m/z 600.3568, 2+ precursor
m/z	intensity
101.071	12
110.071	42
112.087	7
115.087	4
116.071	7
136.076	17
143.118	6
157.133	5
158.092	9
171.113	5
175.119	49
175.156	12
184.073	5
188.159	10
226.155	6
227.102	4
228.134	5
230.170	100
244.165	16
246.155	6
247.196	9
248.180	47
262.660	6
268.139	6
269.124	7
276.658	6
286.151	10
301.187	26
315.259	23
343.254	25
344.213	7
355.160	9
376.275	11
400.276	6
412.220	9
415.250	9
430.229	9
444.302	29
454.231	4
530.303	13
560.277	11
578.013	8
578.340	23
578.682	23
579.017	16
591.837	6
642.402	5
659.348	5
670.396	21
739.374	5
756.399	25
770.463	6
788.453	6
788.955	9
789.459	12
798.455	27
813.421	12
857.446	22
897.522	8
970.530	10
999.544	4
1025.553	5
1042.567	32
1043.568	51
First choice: [TMT6plex]-ITPEQVQR [good, 90%]
Modifications: a TMT 6/10/11-plex tag on the N-terminus
Theoretical neutral mass: 1198.6873 Da
Precursor mass error: +9.8 ppm
Cleavages seen: 7 of 7
Species: Plasmodium falciparum
Observed mass: 1198.699 Da
Termini: one end was not made by the enzyme
Identified fragments:
* 101.071 = imm Q
* 112.087 = imm R-NH3
* 158.092 = y1-NH3
* 175.119 = y1
* 230.170 = whole tag
* 286.151 = y2-NH3
* 315.259 = a1
* 343.254 = b1
* 355.160 = internal-PEQ
* 444.302 = b2
* 454.231 = internal-PEQV
* 530.303 = y4
* 591.837 = p-NH3^2
* 642.402 = a4
* 659.348 = y5
* 670.396 = b4
* 739.374 = y6-NH3
* 756.399 = y6
* 770.463 = a5
* 798.455 = b5
* 857.446 = y7
* 897.522 = b6

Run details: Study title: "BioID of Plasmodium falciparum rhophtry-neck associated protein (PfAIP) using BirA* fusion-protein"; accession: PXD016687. In terms of species, the sample is from Plasmodium falciparum. For digestion, trypsin was used.